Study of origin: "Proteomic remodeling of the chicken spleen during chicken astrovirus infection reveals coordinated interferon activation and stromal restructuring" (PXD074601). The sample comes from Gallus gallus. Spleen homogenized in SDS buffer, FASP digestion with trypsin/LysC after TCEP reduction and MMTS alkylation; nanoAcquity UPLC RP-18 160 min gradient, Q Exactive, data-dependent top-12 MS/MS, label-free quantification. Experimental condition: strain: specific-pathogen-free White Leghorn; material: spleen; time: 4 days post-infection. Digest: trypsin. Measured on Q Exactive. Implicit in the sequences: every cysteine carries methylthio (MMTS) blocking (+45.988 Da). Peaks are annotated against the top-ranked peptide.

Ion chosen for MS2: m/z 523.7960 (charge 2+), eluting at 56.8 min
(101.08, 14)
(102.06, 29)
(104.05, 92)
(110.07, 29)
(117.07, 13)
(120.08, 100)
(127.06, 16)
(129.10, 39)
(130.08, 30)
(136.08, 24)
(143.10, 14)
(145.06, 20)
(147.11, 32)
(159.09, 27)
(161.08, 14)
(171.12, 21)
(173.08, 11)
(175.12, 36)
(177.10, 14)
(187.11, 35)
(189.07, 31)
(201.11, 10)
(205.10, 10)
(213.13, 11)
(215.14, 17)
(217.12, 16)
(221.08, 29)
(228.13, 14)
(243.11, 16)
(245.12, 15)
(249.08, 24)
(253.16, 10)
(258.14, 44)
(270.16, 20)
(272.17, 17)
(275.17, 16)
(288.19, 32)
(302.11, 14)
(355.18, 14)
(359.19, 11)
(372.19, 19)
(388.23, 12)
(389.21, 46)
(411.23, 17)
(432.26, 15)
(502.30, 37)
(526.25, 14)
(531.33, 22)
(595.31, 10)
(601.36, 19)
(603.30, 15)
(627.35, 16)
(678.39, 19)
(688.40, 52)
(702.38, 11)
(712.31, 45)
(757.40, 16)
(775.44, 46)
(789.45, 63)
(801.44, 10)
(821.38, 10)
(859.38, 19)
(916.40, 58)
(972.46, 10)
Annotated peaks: a2 117.07, b2 145.06, y1 147.11, b3 258.14, y2 275.17, b4 359.19, y3-NH3 372.19, y3 389.21, y4 502.30, y5 601.36, y6 688.40, y7 789.45
Proposed peptide: SGLTSVINQK
Est. probability: 99%
Formula: C44H79N13O16
Monoisotopic mass: 1045.5768 Da
Explained intensity: 23%
Bonds covered: 8 of 9
Species: Gallus gallus
Measured neutral mass: 1045.577 Da